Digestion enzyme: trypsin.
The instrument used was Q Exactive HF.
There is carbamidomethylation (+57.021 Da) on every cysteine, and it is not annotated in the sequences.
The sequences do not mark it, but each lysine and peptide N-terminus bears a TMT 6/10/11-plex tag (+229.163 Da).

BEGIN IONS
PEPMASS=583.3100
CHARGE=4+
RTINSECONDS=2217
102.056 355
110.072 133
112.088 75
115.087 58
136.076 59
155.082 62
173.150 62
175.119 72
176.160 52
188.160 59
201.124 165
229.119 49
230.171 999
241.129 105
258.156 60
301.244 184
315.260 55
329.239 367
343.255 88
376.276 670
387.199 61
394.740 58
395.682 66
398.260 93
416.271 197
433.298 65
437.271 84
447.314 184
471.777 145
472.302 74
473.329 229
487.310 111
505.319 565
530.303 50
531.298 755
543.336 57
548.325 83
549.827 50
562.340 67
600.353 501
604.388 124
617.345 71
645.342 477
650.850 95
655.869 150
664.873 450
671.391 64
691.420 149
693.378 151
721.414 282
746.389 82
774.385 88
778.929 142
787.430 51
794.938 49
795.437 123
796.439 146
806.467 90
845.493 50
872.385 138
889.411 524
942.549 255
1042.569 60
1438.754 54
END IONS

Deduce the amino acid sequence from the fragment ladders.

Given a precursor m/z of 583.3100 and a charge of 4+, the neutral mass equals 2329.211 Da.

Starting from water plus a proton (19.018), the y series reads from the C-terminus:
y1 376.276: +357.258 = K(+229.16)
y2 505.319: +129.043 = E
y3 604.388: +99.069 = V
y4 691.420: +87.032 = S
y6 845.493: +154.073 = a gap, perhaps G + P
y7 942.549: +97.056 = P
Remaining mass between the last y ion and MH+: 1387.67 = an unassigned stretch

Reading from the N-terminal end, the b series starts at a proton (1.007):
b1 329.239: +328.232 = V with the terminal +229.16
b2 416.271: +87.032 = S
b3 531.298: +115.027 = D
b4 645.342: +114.044 = N
b5 774.385: +129.043 = E
b6 889.411: +115.026 = D

b 889.411 plus y 942.549 differs from the neutral mass plus two protons by 499.27 = an unassigned stretch

These singly charged ions give only part of the sequence: VSDNED(499.27 Da)P(154.073 Da)SVEK.

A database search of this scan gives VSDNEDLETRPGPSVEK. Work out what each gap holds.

499.27 = LETR (calculated 499.275)
154.073 = GP (calculated 154.074)
Its calculated mass is 2329.217 Da, and the precursor gives 2329.211.

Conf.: 0.90
Matched peaks:
m/z 376.276: y1
m/z 505.319: y2
m/z 604.388: y3
m/z 691.420: y4
m/z 394.740: y5++
m/z 845.493: y6
m/z 942.549: y7
m/z 471.777: y7++
m/z 549.827: y8++
m/z 600.353: y9++
m/z 664.873: y10++
m/z 721.414: y11++
m/z 778.929: y12++
m/z 329.239: b1
m/z 416.271: b2
m/z 531.298: b3
m/z 645.342: b4
m/z 774.385: b5
m/z 889.411: b6
m/z 487.310: y2-H2O
m/z 655.869: y10-H2O++
m/z 398.260: b2-H2O
m/z 872.385: b6-NH3
m/z 301.244: a1
m/z 617.345: a4
m/z 746.389: a5
m/z 155.082: PG internal
m/z 201.124: DL-CO internal
m/z 229.119: DL internal
m/z 258.156: TR internal
m/z 387.199: ETR internal
m/z 102.056: imm. E
m/z 112.088: imm. R-NH3
m/z 230.171: cleaved tag